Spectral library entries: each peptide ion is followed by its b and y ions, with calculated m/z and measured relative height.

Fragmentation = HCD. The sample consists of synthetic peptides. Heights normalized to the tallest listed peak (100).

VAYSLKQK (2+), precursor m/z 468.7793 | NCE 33
147.113	22	y1
171.113	54	b2
275.171	22	y2
302.195	5	y5 2+
334.176	3	b3
383.727	42	y6 2+
403.266	33	y3
419.245	29	y7 2+
421.208	2	b4
516.350	24	y4
603.382	82	y5
766.446	100	y6
790.446	2	b7
837.483	66	y7

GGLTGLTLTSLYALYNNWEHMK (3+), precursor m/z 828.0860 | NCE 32
115.050	5	b2
147.113	35	y1
228.134	65	b3
278.153	25	y2
329.182	56	b4
386.203	30	b5
415.212	64	y3
479.714	3	y7 2+
499.287	18	b6
544.255	35	y4
561.245	10	y8 2+
600.335	5	b7
617.787	9	y9 2+
653.306	9	y10 2+
730.334	26	y5
734.838	13	y11 2+
791.380	9	y12 2+
834.896	12	y13 2+
844.377	37	y6
885.419	19	y14 2+
941.961	10	y15 2+
958.420	59	y7
992.485	17	y16 2+
1077.538	7	y18 2+
1121.483	100	y8
1128.062	8	y19 2+
1168.573	5	b21 2+
1184.604	11	y20 2+
1234.567	61	y9
1305.604	83	y10
1468.668	75	y11
1581.752	21	y12
1668.784	18	y13
1769.832	7	y14

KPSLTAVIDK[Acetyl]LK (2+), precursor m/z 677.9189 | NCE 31
147.113	28	y1
226.155	44	b2
260.197	20	y2
426.271	15	b4
430.302	28	y3
527.319	10	b5
545.329	19	y4
548.324	4	b10 2+
598.356	5	b6
604.866	12	b11 2+
613.871	48	y11 2+
658.413	29	y5
697.424	16	b7
757.482	26	y6
810.508	5	b8
828.519	35	y7
925.535	21	b9
929.567	66	y8
1042.651	32	y9
1095.641	25	b10
1129.683	68	y10
1208.725	22	b11
1226.735	100	y11

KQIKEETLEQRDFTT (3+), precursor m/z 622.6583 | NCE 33
120.066	100	y1
221.113	31	y2
257.161	14	b2
370.245	39	b3
378.716	5	b6 2+
429.240	13	b7 2+
485.782	6	b8 2+
498.340	10	b4
550.303	4	b9 2+
627.382	6	b5
639.310	18	y5
692.383	6	b11 2+
748.865	10	y12 2+
749.897	53	b12 2+
756.425	12	b6
767.368	61	y6
805.407	6	y13 2+
823.431	49	b13 2+
857.473	16	b7
873.955	23	b14 2+
896.411	87	y7
970.557	6	b8
1009.495	29	y8
1110.543	12	y9
1239.585	5	y10
1368.628	5	y11

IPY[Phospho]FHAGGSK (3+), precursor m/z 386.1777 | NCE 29
147.113	19	y1
211.144	1	b2
234.145	11	y2
278.646	3	y6 2+
291.166	8	y3
348.188	31	y4
352.180	2	y7 2+
369.654	1	b5 2+
419.225	34	y5
473.695	13	y8 2+
522.221	100	y9 2+
556.284	16	y6
703.352	22	y7
946.382	16	y8

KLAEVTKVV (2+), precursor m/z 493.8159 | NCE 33
118.086	20	y1
217.155	68	y2
242.186	24	b2
313.223	16	b3
345.250	28	y3
385.742	8	b7 2+
435.276	72	b8 2+
442.266	16	b4
446.297	24	y4
541.334	60	b5
545.366	12	y5
642.382	96	b6
674.408	8	y6
745.445	44	y7
770.477	100	b7
858.529	20	y8
869.545	12	b8

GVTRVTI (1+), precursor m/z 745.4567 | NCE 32
157.097	14	b2
233.150	7	y2
258.145	22	b3
332.218	3	y3
414.246	100	b4
488.319	9	y4
513.314	35	b5
589.367	8	y5
614.362	29	b6

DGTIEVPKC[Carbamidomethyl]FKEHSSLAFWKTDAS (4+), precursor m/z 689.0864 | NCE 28
106.050	70	y1
173.056	22	b2
177.087	15	y2
274.103	72	b3
354.172	6	y6 2+
387.187	9	b4
393.162	9	y4
427.706	35	y7 2+
463.224	7	y8 2+
516.230	17	b5
521.257	63	y5
572.607	13	b15 3+
610.301	11	b16 3+
615.298	17	b6
675.328	11	y12 2+
683.003	56	b18 3+
707.336	100	y6
713.682	41	y18 3+
746.705	20	y19 3+
789.719	83	y20 3+
821.411	17	b21 3+
827.414	65	y21 3+
854.404	69	y7
858.406	39	b15 2+
861.097	15	y22 3+
877.431	11	y15 2+
883.432	19	b23 3+
914.949	17	b16 2+
925.441	39	y8
950.467	52	b17 2+
1024.001	13	b18 2+
1070.020	19	y18 2+
1125.557	11	y10

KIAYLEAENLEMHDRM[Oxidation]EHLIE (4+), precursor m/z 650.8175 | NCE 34
148.060	100	y1
242.186	19	b2
261.145	58	y2
313.223	21	b3
359.710	9	b6 2+
374.229	5	y3
395.229	2	b7 2+
476.287	70	b4
511.287	16	y4
516.772	5	b9 2+
589.371	79	b5
640.330	2	y5
663.800	9	y10 2+
718.413	63	b6
728.321	26	y11 2+
743.014	16	b18 3+
763.349	5	y18 3+
784.863	14	y12 2+
789.451	33	b7
841.885	21	y13 2+
906.406	9	y14 2+
918.493	14	b8
941.925	9	y15 2+
1006.446	7	y16 2+
1032.536	12	b9
1045.488	12	b17 2+
1114.017	5	b18 2+

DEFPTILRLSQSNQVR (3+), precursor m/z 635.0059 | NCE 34
175.119	5	y1
245.077	23	b2
544.302	2	y9 2+
600.844	7	y10 2+
603.321	2	y5
657.386	12	y11 2+
707.910	28	y12 2+
756.436	100	y13 2+
818.411	3	y7
829.970	18	y14 2+
931.496	3	y8